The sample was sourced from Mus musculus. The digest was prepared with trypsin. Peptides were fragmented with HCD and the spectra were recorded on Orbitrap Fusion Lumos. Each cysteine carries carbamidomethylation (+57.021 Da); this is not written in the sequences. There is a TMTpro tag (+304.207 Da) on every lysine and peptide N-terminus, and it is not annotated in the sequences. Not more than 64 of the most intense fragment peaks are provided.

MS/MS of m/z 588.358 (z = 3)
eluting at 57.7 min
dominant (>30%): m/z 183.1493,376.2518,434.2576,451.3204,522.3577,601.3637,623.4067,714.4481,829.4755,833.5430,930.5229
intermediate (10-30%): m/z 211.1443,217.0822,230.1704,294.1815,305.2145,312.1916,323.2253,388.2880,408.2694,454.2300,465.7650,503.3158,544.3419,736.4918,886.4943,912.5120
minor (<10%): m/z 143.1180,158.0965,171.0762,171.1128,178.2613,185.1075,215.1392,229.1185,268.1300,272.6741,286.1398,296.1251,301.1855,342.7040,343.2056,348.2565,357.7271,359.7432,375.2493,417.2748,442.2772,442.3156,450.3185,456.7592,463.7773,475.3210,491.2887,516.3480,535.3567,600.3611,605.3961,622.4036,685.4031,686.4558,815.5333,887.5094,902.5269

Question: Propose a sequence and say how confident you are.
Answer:
1) APAGIDTPLTAK | 99%

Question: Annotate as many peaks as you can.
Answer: 601.3637: b4 | 623.4067: y3 | 376.2518: b1 | 451.3204: y1 | 522.3577: y2 | 829.4755: b6 | 183.1493: int PL-CO | 930.5229: b7 | 833.5430: y5 | 714.4481: b5 | 544.3419: b3 | 736.4918: y4 | 211.1443: int PL | 912.5120: b7-H2O | 305.2145: tag ion | 294.1815: int TPL-H2O | 408.2694: y5-H2O²⁺ | 312.1916: int TPL | 454.2300: int PAGID | 217.0822: int DT | 417.2748: y5²⁺ | 686.4558: a5 | 286.1398: int GID | 348.2565: a1 | 171.1128: int GI | 815.5333: y5-H2O | 902.5269: a7 | 229.1185: int ID | 143.1180: int GI-CO | 605.3961: y3-H2O | 516.3480: a3 | 359.7432: y4-H2O²⁺ | 685.4031: y11-H2O²⁺ | 215.1392: int LT

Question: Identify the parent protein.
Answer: Large ribosomal subunit protein mL41 (Mrpl41, Q9CQN7), residues 76 to 87.

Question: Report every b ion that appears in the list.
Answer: b1, b3, b4, b5, b6 and b7.